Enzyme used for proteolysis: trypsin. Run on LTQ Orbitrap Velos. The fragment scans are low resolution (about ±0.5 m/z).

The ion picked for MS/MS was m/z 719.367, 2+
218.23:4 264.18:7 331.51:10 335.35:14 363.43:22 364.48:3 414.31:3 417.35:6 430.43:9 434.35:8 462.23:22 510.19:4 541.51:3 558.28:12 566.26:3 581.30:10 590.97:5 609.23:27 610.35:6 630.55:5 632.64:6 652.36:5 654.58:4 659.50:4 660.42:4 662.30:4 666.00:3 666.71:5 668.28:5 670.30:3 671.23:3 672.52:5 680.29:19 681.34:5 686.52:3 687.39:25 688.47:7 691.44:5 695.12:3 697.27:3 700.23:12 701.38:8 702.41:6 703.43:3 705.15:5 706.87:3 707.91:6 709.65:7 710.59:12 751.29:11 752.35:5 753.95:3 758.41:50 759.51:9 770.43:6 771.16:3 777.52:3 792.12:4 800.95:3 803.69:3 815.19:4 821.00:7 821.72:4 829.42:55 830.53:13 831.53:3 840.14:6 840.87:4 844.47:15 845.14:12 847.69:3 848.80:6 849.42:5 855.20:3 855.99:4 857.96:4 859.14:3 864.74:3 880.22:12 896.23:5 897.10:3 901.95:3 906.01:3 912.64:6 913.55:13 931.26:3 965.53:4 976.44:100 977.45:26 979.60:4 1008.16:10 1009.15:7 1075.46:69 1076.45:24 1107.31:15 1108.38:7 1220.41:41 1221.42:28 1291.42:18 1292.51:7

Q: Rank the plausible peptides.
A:
1) C(mmts)GGVVFAAEQVLAK (confident)

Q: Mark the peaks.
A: y2 = 218.23 | y4 = 430.43 | y5 = 558.28 | y6 = 687.39 | y7 = 758.41 | y8 = 829.42 | y9 = 976.44 | y10 = 1075.46 | b3 = 264.18 | b5 = 462.23 | b6 = 609.23 | b7 = 680.29 | b8 = 751.29 | b9 = 880.22 | b10 = 1008.16 | b11 = 1107.31 | b12 = 1220.41 | b13 = 1291.42 | y6-NH3 = 670.30 | b7-H2O = 662.30 | a6 = 581.30 | prec-H2O 2+ = 710.59 | b6 isotope = 610.35 | b7 isotope = 681.34 | y6 isotope = 688.47 | b8 isotope = 752.35 | y7 isotope = 759.51 | y8 isotope = 830.53 | y9 isotope = 977.45 | b10 isotope = 1009.15 | y10 isotope = 1076.45 | b11 isotope = 1108.38 | b12 isotope = 1221.42 | b13 isotope = 1292.51

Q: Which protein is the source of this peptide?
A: LIM zinc-binding domain-containing protein (BEMITA_LOCUS5201, A0A9P0A7V1), residues 221 to 234.

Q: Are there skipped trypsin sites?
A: Count: 0.

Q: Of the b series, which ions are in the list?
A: b3, b5, b6, b7, b8, b9, b10, b11, b12 and b13.